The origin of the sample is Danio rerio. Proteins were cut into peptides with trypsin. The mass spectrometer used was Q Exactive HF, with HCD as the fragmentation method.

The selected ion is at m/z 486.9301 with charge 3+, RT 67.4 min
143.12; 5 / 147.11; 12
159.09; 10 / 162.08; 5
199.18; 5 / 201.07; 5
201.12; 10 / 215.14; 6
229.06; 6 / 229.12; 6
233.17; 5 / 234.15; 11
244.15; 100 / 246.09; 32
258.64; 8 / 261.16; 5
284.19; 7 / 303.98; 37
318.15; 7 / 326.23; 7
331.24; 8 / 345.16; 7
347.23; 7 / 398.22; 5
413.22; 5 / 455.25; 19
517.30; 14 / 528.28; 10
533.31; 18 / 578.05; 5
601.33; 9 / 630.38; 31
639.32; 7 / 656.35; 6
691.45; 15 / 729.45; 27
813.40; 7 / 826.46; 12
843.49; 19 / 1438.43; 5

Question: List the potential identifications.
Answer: FLHAQTDIWLSK - confident

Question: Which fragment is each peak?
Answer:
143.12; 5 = none / 147.11; 12 = y1
159.09; 10 = immonium W / 162.08; 5 = none
199.18; 5 = none / 201.07; 5 = none
201.12; 10 = none / 215.14; 6 = none
229.06; 6 = none / 229.12; 6 = none
233.17; 5 = a2 / 234.15; 11 = y2
244.15; 100 = none / 246.09; 32 = none
258.64; 8 = y4-NH3++ / 261.16; 5 = b2
284.19; 7 = none / 303.98; 37 = none
318.15; 7 = none / 326.23; 7 = none
331.24; 8 = none / 345.16; 7 = none
347.23; 7 = y3 / 398.22; 5 = b3
413.22; 5 = none / 455.25; 19 = none
517.30; 14 = none / 528.28; 10 = none
533.31; 18 = y4 / 578.05; 5 = none
601.33; 9 = none / 630.38; 31 = none
639.32; 7 = none / 656.35; 6 = none
691.45; 15 = none / 729.45; 27 = none
813.40; 7 = b7 / 826.46; 12 = none
843.49; 19 = none / 1438.43; 5 = none
Further peaks fit a co-eluting peptide: MNVLADALK, charge 2, m/z 487.77; its peaks: 246.09 = b2, 331.24 = y3, 345.16 = b3, 517.30 = y5, 630.38 = y6, 729.45 = y7, 843.49 = y8